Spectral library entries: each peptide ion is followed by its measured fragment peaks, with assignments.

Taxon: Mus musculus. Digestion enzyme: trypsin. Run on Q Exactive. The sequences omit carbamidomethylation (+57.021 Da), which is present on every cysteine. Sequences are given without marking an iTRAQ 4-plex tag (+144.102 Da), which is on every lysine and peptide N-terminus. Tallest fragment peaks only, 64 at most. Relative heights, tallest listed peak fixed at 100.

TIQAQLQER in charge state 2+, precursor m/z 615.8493
<peaks>
	[101.071,5] imm Q
	[110.071,9]
	[136.076,4]
	[145.108,23] cleaved tag
	[145.114,5]
	[158.093,11] y1-NH3
	[163.118,5]
	[175.119,44] y1
	[200.103,6] int QA
	[203.103,4]
	[218.161,26] a1
	[228.146,4]
	[242.149,6] int IQ
	[245.124,3]
	[246.156,34] b1
	[258.194,3]
	[269.125,4]
	[272.172,3]
	[273.168,3]
	[274.152,3]
	[291.215,22]
	[304.161,4] y2
	[311.134,5]
	[313.188,3] int IQA
	[328.161,6] int QAQ
	[331.245,3] a2
	[359.241,12] b2
	[376.268,3]
	[388.267,13]
	[397.183,4]
	[398.166,4]
	[404.298,5]
	[413.196,3]
	[415.194,6] y3-NH3
	[432.220,5] y3
	[441.246,3] int IQAQ
	[459.306,4] a3
	[467.275,4]
	[485.285,11]
	[487.299,20] b3
	[503.295,3]
	[545.304,12] y4
	[558.337,13] b4
	[583.836,5]
	[598.370,4]
	[606.843,4] precursor-H2O(2+)
	[607.338,7] precursor-NH3(2+)
	[656.338,3] y5-NH3
	[673.363,10] y5
	[686.397,16] b5
	[699.379,4]
	[727.375,3] y6-NH3
	[744.400,39] y6
	[799.482,4] b6
	[854.447,5] y7-H2O
	[855.432,13] y7-NH3
	[872.458,44] y7
	[924.526,4]
	[985.543,44] y8
	[1023.585,3]
	[1042.565,7]
	[1069.573,11]
	[1086.591,100]
	[1097.580,3]
</peaks>
Est. probability: 99%

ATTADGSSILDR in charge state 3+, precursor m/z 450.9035
<peaks>
	[110.071,48]
	[120.081,24]
	[127.087,9]
	[133.043,31]
	[136.076,39]
	[141.066,14]
	[145.108,53] cleaved tag
	[157.134,10]
	[158.092,21] y1-NH3
	[159.076,10]
	[159.092,21]
	[163.118,18]
	[173.128,11]
	[175.119,98] y1
	[178.065,10]
	[179.048,22]
	[187.071,11]
	[188.151,19] a1
	[216.146,50] b1
	[218.162,11]
	[228.182,12]
	[246.157,28]
	[266.080,28]
	[273.119,9] y2-NH3
	[279.134,27]
	[291.215,100]
	[312.178,17]
	[318.123,17]
	[335.149,22]
	[348.672,9]
	[351.216,13]
	[359.241,27]
	[378.250,9]
	[379.209,41]
	[388.267,39]
	[392.263,33]
	[400.231,16] b3-H2O
	[403.228,30] y3
	[416.190,9]
	[418.240,9] b3
	[418.740,10]
	[422.252,12]
	[430.277,24]
	[431.237,8]
	[445.289,24]
	[448.234,23]
	[471.268,8] b4-H2O
	[475.301,10]
	[489.279,8] b4
	[499.300,18]
	[516.314,11] y4
	[523.310,14]
	[545.250,13]
	[552.294,15]
	[562.277,20]
	[563.259,21]
	[589.347,9]
	[603.349,13] y5
	[604.298,9] b5
	[661.324,8] b6
	[686.400,22]
	[696.335,31]
	[756.428,15]
	[757.433,17]
</peaks>
Est. probability: 99%

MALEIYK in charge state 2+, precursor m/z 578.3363
<peaks>
	[110.071,8]
	[120.081,5]
	[136.076,16] imm Y
	[144.106,3]
	[145.108,42] cleaved tag
	[157.134,5] int AL-CO
	[158.092,4]
	[159.091,3]
	[163.118,2]
	[175.090,2]
	[175.119,8]
	[185.128,8] int AL
	[203.085,7]
	[207.138,2]
	[215.139,4] int LE-CO
	[228.182,5]
	[232.140,6]
	[243.134,11] int LE
	[246.193,2]
	[248.154,14] a1
	[258.193,3]
	[276.149,25] b1
	[291.215,78] y1
	[301.198,3]
	[314.171,14] int ALE
	[316.169,9]
	[319.192,5] a2
	[321.153,2]
	[335.152,4]
	[347.187,28] b2
	[356.218,3] int LEI
	[362.252,3]
	[417.217,4]
	[420.257,2]
	[427.256,3] int ALEI
	[432.277,16] a3
	[445.211,13]
	[452.275,2]
	[453.275,4]
	[454.278,100] y2
	[460.271,28] b3
	[468.303,3]
	[468.805,3]
	[469.306,3]
	[497.340,3]
	[514.318,4]
	[531.287,2]
	[532.238,4]
	[560.277,2]
	[561.318,6] a4
	[567.363,43] y3
	[589.314,53] b4
	[669.298,4]
	[674.404,2] a5
	[678.395,13] y4-H2O
	[696.406,31] y4
	[702.398,10] b5
	[737.421,2]
	[774.375,3]
	[793.963,7]
	[809.489,20] y5
	[880.527,30] y6
	[1010.561,3]
	[1011.568,41]
</peaks>
Est. probability: 99%